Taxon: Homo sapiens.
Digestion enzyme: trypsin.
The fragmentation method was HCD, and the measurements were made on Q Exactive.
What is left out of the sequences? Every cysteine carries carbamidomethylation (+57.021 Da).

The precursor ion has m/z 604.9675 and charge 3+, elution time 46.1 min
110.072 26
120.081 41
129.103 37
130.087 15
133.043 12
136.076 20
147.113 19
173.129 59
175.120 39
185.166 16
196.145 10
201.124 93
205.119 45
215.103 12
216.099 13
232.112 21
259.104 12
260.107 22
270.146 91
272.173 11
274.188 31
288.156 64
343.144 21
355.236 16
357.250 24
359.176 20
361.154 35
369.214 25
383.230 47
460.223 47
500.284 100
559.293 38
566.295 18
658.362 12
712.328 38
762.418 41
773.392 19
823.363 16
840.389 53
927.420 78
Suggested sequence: VTCVVVDISQN[-17.0265]DPEVR
Confidence: 70%
Close rivals: another sequence or form, 30%
Neutral mass: 1811.881 Da
Fragment matches: 500.284: y4, 201.124: b2, 927.420: y8, 173.129: a2, 840.389: y7, 460.223: b4, 175.120: y1, 712.328: y6, 559.293: b5, 361.154: b3, 274.188: y2, 260.107: int. CV, 343.144: b3-H2O, 232.112: int. CV-CO, 359.176: int. CVV, 773.392: b7, 823.363: y7-NH3, 216.099: int. SQ, 133.043: immonium C(cam), 215.103: int. VD, 658.362: b6